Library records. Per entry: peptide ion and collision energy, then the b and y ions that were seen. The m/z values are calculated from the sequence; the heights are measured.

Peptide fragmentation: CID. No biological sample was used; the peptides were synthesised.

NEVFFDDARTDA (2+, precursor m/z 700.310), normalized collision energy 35
205.08:1 <y2+>;244.09:21 <b2+>;306.13:6 <y3+>;343.16:56 <b3+>;382.16:1 <y7++>;462.23:14 <y4+>
490.23:16 <b4+>;529.23:3 <y9++>;533.27:11 <y5+>;547.75:6 <b9++>;578.77:5 <y10++>;598.27:5 <b10++>
637.30:11 <b5+>;643.29:2 <y11++>;648.29:14 <y6+>;655.79:32 <b11++>;752.33:6 <b6+>;763.32:32 <y7+>
867.35:5 <b7+>;910.39:63 <y8+>;938.39:5 <b8+>;1057.46:100 <y9+>;1094.49:18 <b9+>;1156.53:34 <y10+>
1195.54:4 <b10+>;1285.57:1 <y11+>;1310.56:1 <b11+>

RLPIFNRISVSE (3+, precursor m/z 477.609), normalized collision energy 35
148.06:6 <y1+>;184.13:1 <b3++>;235.09:30 <y2+>;270.19:1 <b2+>;314.20:1 <b5++>;334.16:10 <y3+>
367.25:1 <b3+>;371.22:1 <b6++>;402.71:1 <y7++>;421.19:7 <y4+>;449.27:24 <b7++>;480.33:1 <b4+>
505.82:20 <b8++>;532.79:1 <y9++>;534.28:7 <y5+>;549.33:44 <b9++>;581.32:1 <y10++>;598.87:100 <b10++>
627.40:1 <b5+>;642.38:57 <b11++>;690.38:1 <y6+>;741.44:1 <b6+>;804.42:2 <y7+>;897.54:1 <b7+>
951.49:1 <y8+>

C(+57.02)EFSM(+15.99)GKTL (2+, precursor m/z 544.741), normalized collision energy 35
233.15:27 <y2+>;283.15:1 <y5++>;290.08:32 <b2+>;361.24:4 <y3+>;400.20:6 <y7++>;418.27:20 <y4+>
428.67:9 <b7++>;437.15:32 <b3+>;479.19:100 <b8++>;524.18:5 <b4+>;565.30:11 <y5+>;652.33:39 <y6+>
671.22:10 <b5+>;728.24:5 <b6+>;799.40:65 <y7+>;856.33:53 <b7+>;928.44:2 <y8+>;957.38:9 <b8+>

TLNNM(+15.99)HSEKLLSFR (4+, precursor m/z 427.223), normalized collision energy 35
161.60:1 <y2++>;175.12:1 <y1+>;205.11:1 <y3++>;215.14:41 <b2+>;255.17:1 <y6+++>;261.66:2 <y4++>
298.18:1 <y7+++>;318.20:7 <y5++>;322.19:3 <y2+>;327.19:1 <y8+++>;329.18:1 <b3+>;357.83:1 <b9+++>
364.16:2 <b6++>;372.88:2 <y9+++>;382.24:2 <y6++>;395.53:2 <b10+++>;409.22:25 <y3+>;421.89:1 <y10+++>
443.22:1 <b4+>;446.77:1 <y7++>;459.90:30 <y11+++>;462.23:1 <b12+++>;472.20:2 <b8++>;490.28:11 <y8++>
511.26:2 <b13+++>;522.30:12 <y4+>;536.25:100 <b9++>;558.81:6 <y9++>;590.26:1 <b5+>;592.79:3 <b10++>
632.33:6 <y10++>;635.39:6 <y5+>;689.35:3 <y11++>;692.85:1 <b12++>;746.37:1 <y12++>;763.48:1 <y6+>
814.35:1 <b7+>;892.53:1 <y7+>;943.39:1 <b8+>;979.56:1 <y8+>;1116.62:1 <y9+>

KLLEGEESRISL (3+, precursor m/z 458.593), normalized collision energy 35
132.10:3 <y1+>;219.13:13 <y2+>;242.19:2 <b2+>;271.17:1 <b5++>;288.18:2 <y5++>;332.22:5 <y3+>
335.69:5 <b6++>;352.70:5 <y6++>;355.27:4 <b3+>;400.21:9 <b7++>;417.22:1 <y7++>;443.73:6 <b8++>
445.73:3 <y8++>;484.31:5 <b4+>;488.32:3 <y4+>;510.25:2 <y9++>;521.78:17 <b9++>;541.33:2 <b5+>
566.80:2 <y10++>;575.35:10 <y5+>;578.32:53 <b10++>;621.84:100 <b11++>;670.38:5 <b6+>;704.39:6 <y6+>
799.42:1 <b7+>;833.44:1 <y7+>;890.46:1 <y8+>

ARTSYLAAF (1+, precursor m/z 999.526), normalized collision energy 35
308.16:1 <y3+>;329.19:6 <b3+>;416.23:4 <b4+>;421.24:3 <y4+>;579.29:8 <b5+>;584.31:2 <y5+>
671.34:1 <y6+>;692.37:19 <b6+>;763.41:38 <b7+>;772.39:6 <y7+>;834.45:100 <b8+>;928.49:6 <y8+>

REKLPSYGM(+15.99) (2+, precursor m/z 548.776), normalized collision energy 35
166.05:6 <y1+>;223.07:17 <y2+>;286.15:5 <b2+>;312.70:2 <b5++>;356.21:2 <b6++>;386.14:16 <y3+>
406.20:1 <y7++>;414.25:22 <b3+>;437.74:38 <b7++>;466.25:17 <b8++>;473.17:5 <y4+>;527.33:100 <b4+>
570.22:82 <y5+>;624.38:6 <b5+>;683.31:12 <y6+>;711.41:8 <b6+>;811.40:3 <y7+>;874.48:28 <b7+>
931.50:19 <b8+>;940.44:2 <y8+>

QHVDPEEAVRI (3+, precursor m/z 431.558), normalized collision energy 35
132.10:6 <y1+>;183.10:2 <b3++>;194.14:1 <y3++>;229.66:8 <y4++>;240.61:2 <b4++>;266.12:3 <b2+>
288.20:22 <y2+>;289.14:8 <b5++>;294.18:25 <y5++>;353.66:100 <b6++>;358.70:3 <y6++>;365.19:22 <b3+>
387.27:59 <y3+>;407.23:23 <y7++>;418.18:98 <b7++>;453.70:50 <b8++>;458.31:90 <y4+>;464.74:3 <y8++>
480.22:25 <b4+>;503.24:13 <b9++>;514.27:1 <y9++>;577.27:4 <b5+>;581.29:45 <b10++>;587.35:74 <y5+>
706.32:23 <b6+>;716.39:1 <y6+>;813.45:1 <y7+>;835.36:5 <b7+>;906.40:1 <b8+>

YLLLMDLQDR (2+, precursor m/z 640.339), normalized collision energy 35
277.15:38 <b2+>;290.15:6 <y2+>;389.18:2 <y6++>;390.24:39 <b3+>;418.20:14 <y3+>;445.72:1 <y7++>
502.27:20 <y8++>;503.32:28 <b4+>;531.29:20 <y4+>;558.81:10 <y9++>;634.36:3 <b5+>;646.32:27 <y5+>
749.39:9 <b6+>;777.36:100 <y6+>;862.47:7 <b7+>;890.44:67 <y7+>;990.53:6 <b8+>;1003.52:71 <y8+>
1105.56:3 <b9+>;1116.61:1 <y9+>